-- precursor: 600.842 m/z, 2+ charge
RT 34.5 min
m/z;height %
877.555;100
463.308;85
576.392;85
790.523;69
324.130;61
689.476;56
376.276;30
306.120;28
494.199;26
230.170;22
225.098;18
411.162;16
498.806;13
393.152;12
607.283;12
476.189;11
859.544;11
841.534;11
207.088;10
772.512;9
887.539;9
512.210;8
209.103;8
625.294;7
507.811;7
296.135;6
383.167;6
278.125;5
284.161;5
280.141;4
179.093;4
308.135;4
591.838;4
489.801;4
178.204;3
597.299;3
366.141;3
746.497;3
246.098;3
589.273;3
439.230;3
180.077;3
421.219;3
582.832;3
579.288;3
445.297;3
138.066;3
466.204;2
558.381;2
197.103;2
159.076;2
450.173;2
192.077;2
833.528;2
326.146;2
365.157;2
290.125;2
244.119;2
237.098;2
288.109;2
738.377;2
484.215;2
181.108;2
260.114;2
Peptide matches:
1. DAHSTLLSK(tmt)	almost certain, 99%
Mods: a TMT 6/10/11-plex tag on K9; Molecular formula: C49[13C]4H90N13[15N]O17; Matched intensity: 88%; Backbone bonds with an ion: 7 of 8; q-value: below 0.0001; Source protein: Protein NipSnap homolog 1 (Nipsnap1, O55125); Protein positions: 57-65; Protein's organism: Mus musculus; Neutral mass: 1199.669 Da; Residues whose order the peaks leave open: D1-A2
Peak annotations:
ion	m/z
a2	159.08
internal AH-28	181.11
internal HS-28	197.10
internal HS-18	207.09
internal AH	209.10
internal HS	225.10
whole tag	230.17
a3	296.14
b3-18	306.12
internal HST-18	308.14
b3	324.13
internal HST	326.15
y1	376.28
a4	383.17
b4-18	393.15
b4	411.16
internal HSTL	439.23
y2-18	445.30
y2	463.31
a5	484.22
b5-18	494.20
y7-18^2+	498.81
y7^2+	507.81
b5	512.21
y3-18	558.38
y3	576.39
precursor-18^2+	591.84
a6	597.30
b6-18	607.28
b6	625.29
y4	689.48
b7	738.38
y5-18	772.51
y5	790.52
y6-18	859.54
y6	877.56

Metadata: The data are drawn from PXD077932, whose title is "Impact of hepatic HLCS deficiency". The biological material was derived from Mus musculus. Experimental condition: run type: fraction series; material: liver; genotype: Hlcs floxed; time: 24 h fasted; tmt mix: eGFP-injected control and iCre-injected Hlcs liver knockout; fraction: 17. Digestion enzyme: trypsin. Precursors were fragmented using HCD; instrument: Orbitrap Fusion Lumos.